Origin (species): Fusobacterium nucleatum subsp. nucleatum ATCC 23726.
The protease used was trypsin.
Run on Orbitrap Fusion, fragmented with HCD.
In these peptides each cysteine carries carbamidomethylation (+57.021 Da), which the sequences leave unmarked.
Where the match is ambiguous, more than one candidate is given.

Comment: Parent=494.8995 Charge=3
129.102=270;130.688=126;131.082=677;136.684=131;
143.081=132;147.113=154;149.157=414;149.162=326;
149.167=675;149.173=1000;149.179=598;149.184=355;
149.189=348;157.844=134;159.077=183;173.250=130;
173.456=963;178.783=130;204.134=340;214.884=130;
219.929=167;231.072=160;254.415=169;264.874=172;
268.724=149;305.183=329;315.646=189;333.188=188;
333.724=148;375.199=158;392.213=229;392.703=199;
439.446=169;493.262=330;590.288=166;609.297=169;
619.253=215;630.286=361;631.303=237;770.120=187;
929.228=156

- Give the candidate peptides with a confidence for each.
  SADRAEM[Oxidation]VNTSTGK
Assignment confidence: 99%

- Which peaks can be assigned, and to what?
  y1-H2O = 129.102, a2 = 131.082, y1 = 147.113, b2 = 159.077, y2 = 204.134, y3 = 305.183, b6^2+ = 315.646, y4 = 392.213, y5 = 493.262, b6 = 630.286

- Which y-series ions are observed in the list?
  y1, y2, y3, y4 and y5.

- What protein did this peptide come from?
  Fusobacterium outer membrane protein family (HMPREF0397_1154, D5RD69), residues 381 to 394.

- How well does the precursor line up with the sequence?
  Calc. m/z 494.9000, error -0.9 ppm.